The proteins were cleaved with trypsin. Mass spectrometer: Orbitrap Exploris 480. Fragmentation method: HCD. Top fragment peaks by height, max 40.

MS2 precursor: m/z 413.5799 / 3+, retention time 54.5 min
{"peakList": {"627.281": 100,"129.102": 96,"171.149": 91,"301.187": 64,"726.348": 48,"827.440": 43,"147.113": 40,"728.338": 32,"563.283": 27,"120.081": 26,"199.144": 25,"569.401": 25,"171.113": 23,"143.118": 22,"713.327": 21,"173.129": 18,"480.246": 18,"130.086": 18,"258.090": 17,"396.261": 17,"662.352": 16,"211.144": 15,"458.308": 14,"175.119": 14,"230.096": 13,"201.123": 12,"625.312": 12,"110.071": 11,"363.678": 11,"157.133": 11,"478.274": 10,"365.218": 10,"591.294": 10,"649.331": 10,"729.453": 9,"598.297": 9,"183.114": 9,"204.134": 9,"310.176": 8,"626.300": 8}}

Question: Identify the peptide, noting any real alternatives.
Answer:
* VALKPLHDFAK | 0.99

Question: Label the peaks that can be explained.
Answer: 110.07 = H immonium, 120.08 = F immonium, 129.10 = y1-H2O, 130.09 = y1-NH3, 143.12 = a2, 147.11 = y1, 171.11 = b2, 183.11 = y3 2+, 201.12 = y2-NH3, 365.22 = y3, 478.27 = y8 2+, 480.25 = y4, 827.44 = y7

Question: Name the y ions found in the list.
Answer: y1, y3, y4, y7 and y8.

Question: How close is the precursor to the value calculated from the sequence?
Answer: Calculated m/z 413.5800 implies an error of -0.3 ppm.

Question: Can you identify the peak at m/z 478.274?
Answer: mz=478.274; ion=y8 2+; description=the last 8 residues (KPLHDFAK), charge 2+

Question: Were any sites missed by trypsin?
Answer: Count: 0.